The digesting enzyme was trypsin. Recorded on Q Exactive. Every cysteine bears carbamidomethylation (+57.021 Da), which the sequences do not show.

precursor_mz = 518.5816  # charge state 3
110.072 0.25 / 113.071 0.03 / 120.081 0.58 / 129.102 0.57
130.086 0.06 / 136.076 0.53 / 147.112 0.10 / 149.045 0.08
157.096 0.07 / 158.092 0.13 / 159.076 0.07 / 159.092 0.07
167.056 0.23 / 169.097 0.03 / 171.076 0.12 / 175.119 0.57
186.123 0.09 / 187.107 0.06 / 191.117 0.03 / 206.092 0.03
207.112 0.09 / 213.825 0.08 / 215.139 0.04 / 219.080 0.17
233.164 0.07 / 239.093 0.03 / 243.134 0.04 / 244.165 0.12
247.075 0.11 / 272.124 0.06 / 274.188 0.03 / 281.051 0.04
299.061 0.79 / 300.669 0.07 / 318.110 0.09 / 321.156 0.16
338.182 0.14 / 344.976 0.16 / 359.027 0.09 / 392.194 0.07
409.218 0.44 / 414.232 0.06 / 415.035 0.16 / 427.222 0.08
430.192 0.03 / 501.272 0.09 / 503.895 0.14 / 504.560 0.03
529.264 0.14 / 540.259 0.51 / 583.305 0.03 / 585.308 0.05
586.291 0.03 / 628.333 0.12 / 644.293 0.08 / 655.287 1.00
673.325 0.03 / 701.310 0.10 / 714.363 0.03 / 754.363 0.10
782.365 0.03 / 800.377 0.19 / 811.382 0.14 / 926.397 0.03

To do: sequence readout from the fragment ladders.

Since the precursor at m/z 518.5816 has charge 3+, its neutral mass is 1552.723 Da.

Stepping through the y ions from the C-terminus, beginning from water plus a proton (19.018):
y1 175.119: +156.101 = R
y2 338.182: +163.063 = Y
y3 409.218: +71.036 = A
y4 540.259: +131.041 = M
y5 655.287: +115.028 = D
y6 754.363: +99.076 = V
y7 811.382: +57.019 = G
y8 926.397: +115.015 = D
Difference between MH+ and the last y ion: 627.33 = residues left unassigned

b fragments, read from the N-terminus, starting with one proton (1.007):
b? 157.096: +156.089 = perhaps R, or G + V (order unknown)
b? 414.232: +257.136 = perhaps A + W, or E + K, or R + T (order unknown)
b? 529.264: +115.032 = D
b? 628.333: +99.069 = V
b? 800.377: +172.044 = perhaps D + G (order unknown)

The steps fix (156.089 Da)(257.136 Da)DVDGVDMAYR, where a mass stands for residues that they leave open.

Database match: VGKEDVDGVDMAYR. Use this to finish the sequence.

156.089: VG, 156.090 by calculation
257.136: KE, 257.138 by calculation
Its calculated mass is 1552.719 Da, and the precursor gives 1552.723.

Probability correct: 99%
Matched peaks: 175.119 (y1) | 338.182 (y2) | 409.218 (y3) | 540.259 (y4) | 655.287 (y5) | 754.363 (y6) | 811.382 (y7) | 926.397 (y8) | 157.096 (b2) | 414.232 (b4) | 529.264 (b5) | 628.333 (b6) | 800.377 (b8) | 158.092 (y1-NH3) | 321.156 (y2-NH3) | 392.194 (y3-NH3) | 782.365 (b8-H2O) | 129.102 (a2) | 186.123 (internal GK) | 219.080 (internal DM-CO) | 247.075 (internal DM) | 272.124 (internal VDG) | 318.110 (internal DMA) | 430.192 (internal GKED) | 136.076 (imm Y)